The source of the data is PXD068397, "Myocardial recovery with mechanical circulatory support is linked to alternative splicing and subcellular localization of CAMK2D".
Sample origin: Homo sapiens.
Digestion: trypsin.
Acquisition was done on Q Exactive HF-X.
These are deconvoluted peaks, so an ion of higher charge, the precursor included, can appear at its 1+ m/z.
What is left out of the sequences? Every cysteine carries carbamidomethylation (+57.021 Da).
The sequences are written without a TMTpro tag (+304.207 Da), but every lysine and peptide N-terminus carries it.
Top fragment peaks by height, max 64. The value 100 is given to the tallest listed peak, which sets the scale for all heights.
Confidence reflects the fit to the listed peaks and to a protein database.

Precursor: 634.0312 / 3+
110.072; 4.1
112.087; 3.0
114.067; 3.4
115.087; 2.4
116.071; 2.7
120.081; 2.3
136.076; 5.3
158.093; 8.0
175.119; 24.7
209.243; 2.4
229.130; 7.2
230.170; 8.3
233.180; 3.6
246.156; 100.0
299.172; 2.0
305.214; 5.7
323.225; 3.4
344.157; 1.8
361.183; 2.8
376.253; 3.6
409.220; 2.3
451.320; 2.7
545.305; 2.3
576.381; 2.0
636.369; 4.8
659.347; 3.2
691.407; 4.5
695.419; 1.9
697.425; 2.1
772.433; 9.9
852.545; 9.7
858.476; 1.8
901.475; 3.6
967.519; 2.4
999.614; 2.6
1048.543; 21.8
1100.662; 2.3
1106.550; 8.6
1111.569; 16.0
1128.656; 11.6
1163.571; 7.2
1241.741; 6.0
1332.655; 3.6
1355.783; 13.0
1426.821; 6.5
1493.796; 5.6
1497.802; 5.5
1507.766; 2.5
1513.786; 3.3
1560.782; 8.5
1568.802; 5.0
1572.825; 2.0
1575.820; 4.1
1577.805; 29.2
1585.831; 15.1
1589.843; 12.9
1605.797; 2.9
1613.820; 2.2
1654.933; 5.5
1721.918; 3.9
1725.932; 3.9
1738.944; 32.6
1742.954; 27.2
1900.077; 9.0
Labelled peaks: imm. R-NH3 112.087, imm. F 120.081, y1-NH3 158.093, y1 175.119, y2-NH3 229.130, y2 246.156, LNA internal 299.172, intact tag 305.214, y3-NH3 344.157, y3 361.183, y5 545.305, y6 659.347, y7 772.433, b2 852.545, y8 901.475, b3 999.614, y9 1048.543, a4 1100.662, b4 1128.656, y10 1163.571, b5 1241.741, b6 1355.783, b7 1426.821, b9 1654.933, prec 1900.077
Call: KDFELNALN[Deamidated]AR [0.99]
Chemical formula: C72[13C]14H140N18[15N]4O25
Calculated monoisotopic mass: 1899.0711 Da
Mass error: +0.3 ppm
Explained intensity: 51%
Backbone bonds with an ion: 10 of 10
Protein: Myosin-7 (MYH7, P12883)
Protein positions: 1083-1093
Organism: Homo sapiens
Precursor neutral mass: 1899.072 Da
Order not shown by the fragments: none